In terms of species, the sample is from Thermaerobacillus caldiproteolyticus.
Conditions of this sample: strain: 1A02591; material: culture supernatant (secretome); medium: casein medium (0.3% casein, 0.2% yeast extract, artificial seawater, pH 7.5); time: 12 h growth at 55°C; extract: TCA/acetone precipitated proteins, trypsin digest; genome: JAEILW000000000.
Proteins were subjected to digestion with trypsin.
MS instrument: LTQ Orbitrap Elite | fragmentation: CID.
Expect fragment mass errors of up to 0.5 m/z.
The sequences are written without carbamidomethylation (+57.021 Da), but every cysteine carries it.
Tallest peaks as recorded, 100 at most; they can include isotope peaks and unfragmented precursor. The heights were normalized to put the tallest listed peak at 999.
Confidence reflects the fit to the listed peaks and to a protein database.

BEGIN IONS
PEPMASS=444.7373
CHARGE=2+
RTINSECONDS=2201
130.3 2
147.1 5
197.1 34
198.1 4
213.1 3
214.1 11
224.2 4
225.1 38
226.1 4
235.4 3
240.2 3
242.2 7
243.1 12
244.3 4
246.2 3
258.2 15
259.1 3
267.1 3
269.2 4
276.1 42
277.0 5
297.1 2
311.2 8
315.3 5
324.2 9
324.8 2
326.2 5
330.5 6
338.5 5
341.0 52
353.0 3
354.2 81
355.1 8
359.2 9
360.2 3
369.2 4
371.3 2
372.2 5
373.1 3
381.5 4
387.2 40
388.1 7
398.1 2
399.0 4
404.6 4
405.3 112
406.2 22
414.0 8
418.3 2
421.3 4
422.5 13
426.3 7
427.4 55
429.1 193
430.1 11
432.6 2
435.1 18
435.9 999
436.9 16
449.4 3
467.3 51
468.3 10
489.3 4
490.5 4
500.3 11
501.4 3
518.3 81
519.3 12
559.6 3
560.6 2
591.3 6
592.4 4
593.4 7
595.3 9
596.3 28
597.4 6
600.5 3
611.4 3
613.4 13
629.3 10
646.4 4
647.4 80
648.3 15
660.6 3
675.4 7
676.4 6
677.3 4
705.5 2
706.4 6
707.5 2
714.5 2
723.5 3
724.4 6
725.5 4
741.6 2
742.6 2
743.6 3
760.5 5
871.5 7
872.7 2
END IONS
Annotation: y2 +EK = 276.1; y3 +E = 405.3; y4 +L = 518.3; y5 +E = 647.4; y3-H2O = 387.2; b2-NH3 = 225.1; b3-NH3 = 354.2; b4-NH3 = 467.3; b5-NH3 = 596.3; precursor-H2O²⁺ = 435.9; b3-NH3+i = 355.1; y3-H2O+i = 388.1; y3+i = 406.2; b4-NH3+i = 468.3; y4+i = 519.3; b5-NH3+i = 597.4; y5+i = 648.3
Match: QIELEEK (prob. 99%)
Modifications: none | Elemental formula: C38H65N9O15 | Monoisotopic mass: 887.4600 Da | Bond coverage: 4 of 6 | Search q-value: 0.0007 | Protein: Flotillin (HNR31_003644, A0A7V9ZA20) | Protein's organism: Thermaerobacillus caldiproteolyticus | Precursor neutral mass: 887.460 Da | Order taken from the database: Q1-I2, E6-K7